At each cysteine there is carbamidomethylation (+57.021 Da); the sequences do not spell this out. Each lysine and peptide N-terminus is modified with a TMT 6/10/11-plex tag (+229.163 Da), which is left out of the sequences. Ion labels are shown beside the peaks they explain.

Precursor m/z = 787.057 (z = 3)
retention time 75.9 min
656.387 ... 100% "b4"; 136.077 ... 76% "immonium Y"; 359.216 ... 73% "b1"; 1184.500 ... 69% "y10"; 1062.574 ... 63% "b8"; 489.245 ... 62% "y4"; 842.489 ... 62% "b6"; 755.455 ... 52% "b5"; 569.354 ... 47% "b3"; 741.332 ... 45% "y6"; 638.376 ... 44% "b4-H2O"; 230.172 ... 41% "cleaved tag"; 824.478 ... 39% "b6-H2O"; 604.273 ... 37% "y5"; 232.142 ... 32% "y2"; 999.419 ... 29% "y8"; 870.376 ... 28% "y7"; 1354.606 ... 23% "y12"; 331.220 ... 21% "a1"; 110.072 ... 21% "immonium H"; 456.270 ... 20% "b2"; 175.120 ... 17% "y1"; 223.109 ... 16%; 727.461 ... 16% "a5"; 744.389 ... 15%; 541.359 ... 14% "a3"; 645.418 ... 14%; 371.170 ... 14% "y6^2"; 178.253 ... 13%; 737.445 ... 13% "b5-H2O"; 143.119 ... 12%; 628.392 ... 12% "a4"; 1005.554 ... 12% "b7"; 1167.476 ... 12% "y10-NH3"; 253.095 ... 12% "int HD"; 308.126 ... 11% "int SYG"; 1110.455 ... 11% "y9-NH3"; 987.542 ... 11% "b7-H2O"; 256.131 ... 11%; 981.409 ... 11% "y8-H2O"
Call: EPLSVSYGIGQEEHDQEGR
Chance of being right: 0.99
Also possible: n/a
Modifications: only the fixed ones
Formula: C97[13C]4H156N27[15N]O37
Share of listed intensity explained: 93%
Organism: Desulfitobacterium hafniense

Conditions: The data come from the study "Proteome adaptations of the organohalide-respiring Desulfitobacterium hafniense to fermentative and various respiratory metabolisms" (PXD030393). The sample comes from Desulfitobacterium hafniense DCB-2. Recorded for this sample: strain: DCB-2; material: cells; extract: OFF-Gel peptide fraction; fraction: 01. enzyme=trypsin. Spectra were acquired by HCD fragmentation; the instrument was Orbitrap Fusion Lumos.